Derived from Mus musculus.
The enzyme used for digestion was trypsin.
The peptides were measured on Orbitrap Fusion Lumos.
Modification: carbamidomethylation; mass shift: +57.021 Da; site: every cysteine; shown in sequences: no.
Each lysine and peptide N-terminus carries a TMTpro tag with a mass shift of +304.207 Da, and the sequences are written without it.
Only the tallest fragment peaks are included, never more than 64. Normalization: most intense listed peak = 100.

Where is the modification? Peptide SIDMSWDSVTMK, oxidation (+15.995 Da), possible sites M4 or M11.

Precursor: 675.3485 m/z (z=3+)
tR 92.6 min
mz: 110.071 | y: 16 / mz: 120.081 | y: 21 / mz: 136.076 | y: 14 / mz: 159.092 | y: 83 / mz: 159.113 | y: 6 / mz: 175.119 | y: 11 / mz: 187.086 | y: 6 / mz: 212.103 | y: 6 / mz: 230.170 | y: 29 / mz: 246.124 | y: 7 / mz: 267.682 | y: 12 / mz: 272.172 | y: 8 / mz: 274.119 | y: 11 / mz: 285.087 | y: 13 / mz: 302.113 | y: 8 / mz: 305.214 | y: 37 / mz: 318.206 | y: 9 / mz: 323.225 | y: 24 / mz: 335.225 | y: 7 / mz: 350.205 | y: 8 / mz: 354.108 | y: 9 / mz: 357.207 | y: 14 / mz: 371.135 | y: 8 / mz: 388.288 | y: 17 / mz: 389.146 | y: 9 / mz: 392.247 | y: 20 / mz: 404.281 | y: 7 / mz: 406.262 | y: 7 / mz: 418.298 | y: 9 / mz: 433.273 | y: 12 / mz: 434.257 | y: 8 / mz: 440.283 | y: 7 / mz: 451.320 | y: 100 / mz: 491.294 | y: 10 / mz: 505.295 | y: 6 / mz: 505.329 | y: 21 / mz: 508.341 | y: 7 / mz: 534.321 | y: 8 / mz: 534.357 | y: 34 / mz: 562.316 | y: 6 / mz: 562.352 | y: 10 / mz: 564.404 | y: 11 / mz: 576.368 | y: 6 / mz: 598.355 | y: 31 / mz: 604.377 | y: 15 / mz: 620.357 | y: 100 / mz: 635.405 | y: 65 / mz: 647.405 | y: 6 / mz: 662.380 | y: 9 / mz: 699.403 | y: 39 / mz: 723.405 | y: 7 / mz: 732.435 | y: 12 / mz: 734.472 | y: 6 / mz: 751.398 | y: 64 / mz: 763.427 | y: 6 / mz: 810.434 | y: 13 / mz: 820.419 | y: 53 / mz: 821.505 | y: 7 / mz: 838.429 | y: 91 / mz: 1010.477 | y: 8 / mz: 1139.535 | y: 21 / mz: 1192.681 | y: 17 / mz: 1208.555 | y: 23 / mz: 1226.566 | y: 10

The answer is M11, corresponding to SIDMSWDSVTM[Oxidation]K. Take y(3) at 699.403, b(4) at 751.398 and b(5) at 838.429: this evidence fits M11 and not M4.

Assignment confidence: 0.99
Peak labels: [(159.092, "W immonium"), (246.124, "internal SW-CO"), (274.119, "internal SW"), (302.113, "internal WD"), (305.214, "cleaved tag"), (318.206, "y(3)-CH4SO 2+"), (350.205, "y(3) 2+"), (371.135, "internal SWD-H2O"), (389.146, "internal SWD"), (392.247, "b(1)"), (451.320, "y(1)"), (505.329, "b(2)"), (534.357, "y(2)-CH4SO"), (598.355, "y(2)"), (620.357, "b(3)"), (635.405, "y(3)-CH4SO"), (699.403, "y(3)"), (723.405, "a(4)"), (734.472, "y(4)-CH4SO"), (751.398, "b(4)"), (810.434, "a(5)"), (820.419, "b(5)-H2O"), (821.505, "y(5)-CH4SO"), (838.429, "b(5)"), (1139.535, "b(7)"), (1208.555, "b(8)-H2O"), (1226.566, "b(8)")]